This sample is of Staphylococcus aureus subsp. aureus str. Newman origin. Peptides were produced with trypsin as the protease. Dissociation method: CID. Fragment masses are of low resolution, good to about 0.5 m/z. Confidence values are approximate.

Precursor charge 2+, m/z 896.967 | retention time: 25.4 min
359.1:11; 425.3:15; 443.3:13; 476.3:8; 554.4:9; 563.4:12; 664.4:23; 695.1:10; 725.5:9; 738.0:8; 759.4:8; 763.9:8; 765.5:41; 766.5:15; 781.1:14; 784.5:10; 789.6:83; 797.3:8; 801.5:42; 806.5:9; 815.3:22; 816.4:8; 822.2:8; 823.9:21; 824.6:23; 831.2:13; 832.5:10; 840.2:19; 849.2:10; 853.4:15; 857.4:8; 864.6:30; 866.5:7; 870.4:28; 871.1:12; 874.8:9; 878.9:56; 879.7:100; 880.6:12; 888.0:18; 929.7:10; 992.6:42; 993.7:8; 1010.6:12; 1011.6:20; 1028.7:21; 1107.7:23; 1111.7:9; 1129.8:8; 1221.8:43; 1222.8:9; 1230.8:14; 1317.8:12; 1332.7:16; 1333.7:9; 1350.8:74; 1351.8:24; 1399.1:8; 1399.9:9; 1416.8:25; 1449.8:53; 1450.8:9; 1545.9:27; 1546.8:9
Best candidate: NTKVENDKVTTSVETK
Reliability: almost certain
Modifications: none
Elemental formula: C74H129N21O30
Calculated mass: 1791.9214 Da
Backbone bonds with an ion: 14 of 15
From protein: Lytic regulatory protein (NWMN_2051, A0A0H3KE71)
Annotated peaks: y14^2+ at 789.6, y12 at 1350.8, y13 at 1449.8, y11 at 1221.8, b7 at 801.5, y9 at 992.6, y7 at 765.5, y8 at 864.6, b14 at 1545.9, b13 at 1416.8, y12 13C at 1351.8, y6 at 664.4, y10 at 1107.7, b9 at 1028.7, b9-NH3 at 1011.6, y15^2+ at 840.2, precursor-H2O^2+ at 888.0, y12-H2O at 1332.7, y7 13C at 766.5, b4-H2O at 425.3, b11 at 1230.8, b4 at 443.3, y5 at 563.4, b9-H2O at 1010.6, b12 at 1317.8, b7-NH3 at 784.5, b10-H2O at 1111.7, b14 13C at 1546.8, y13 13C at 1450.8, y11 13C at 1222.8, b5-H2O or y10^2+ at 554.4, y13^2+ at 725.5, y4 at 476.3, y9 13C at 993.7, b10 at 1129.8